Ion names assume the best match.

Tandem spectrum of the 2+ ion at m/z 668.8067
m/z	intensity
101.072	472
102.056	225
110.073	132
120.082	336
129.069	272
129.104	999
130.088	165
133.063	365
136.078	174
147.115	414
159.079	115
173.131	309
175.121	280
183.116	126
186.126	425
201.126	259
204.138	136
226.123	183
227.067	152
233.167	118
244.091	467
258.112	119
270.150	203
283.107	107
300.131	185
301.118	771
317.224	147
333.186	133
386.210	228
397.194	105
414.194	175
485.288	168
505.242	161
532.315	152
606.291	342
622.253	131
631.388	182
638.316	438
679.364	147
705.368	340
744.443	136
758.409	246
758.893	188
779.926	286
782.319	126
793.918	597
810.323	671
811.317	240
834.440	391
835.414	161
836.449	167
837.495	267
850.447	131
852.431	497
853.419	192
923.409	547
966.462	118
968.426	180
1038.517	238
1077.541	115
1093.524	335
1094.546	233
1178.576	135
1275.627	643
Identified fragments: 147.115 y1; 333.186 y3; 622.253 y5; 810.323 y7; 923.409 y8; 1093.524 y10; 244.091 b2; 301.118 b3; 129.104 y1-H2O; 130.088 y1-NH3; 227.067 b2-NH3; 283.107 b3-H2O; 101.072 Imm-Q; 102.056 Imm-E
Proposed peptides:
1. DQGLLGMC[+57.0215]EGEK (firm)
Calculated mass: 1335.5799 Da | Precursor error: +14.2 ppm | Explained intensity: 33% | Cleavages seen: 7 of 11 | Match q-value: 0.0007 | Protein match: Peptidyl-prolyl cis-trans isomerase FKBP2 (FKBP2, P26885) | Position in protein: 90-101 | Taxon: Homo sapiens | Precursor neutral mass: 1335.599 Da

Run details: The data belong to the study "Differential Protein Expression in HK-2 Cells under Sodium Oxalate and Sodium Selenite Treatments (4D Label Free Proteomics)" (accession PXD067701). The sample is from Homo sapiens. Sample conditions: strain: HK-2; material: cells. Proteins were proteolysed with trypsin. How were the spectra acquired? On Q Exactive, using HCD.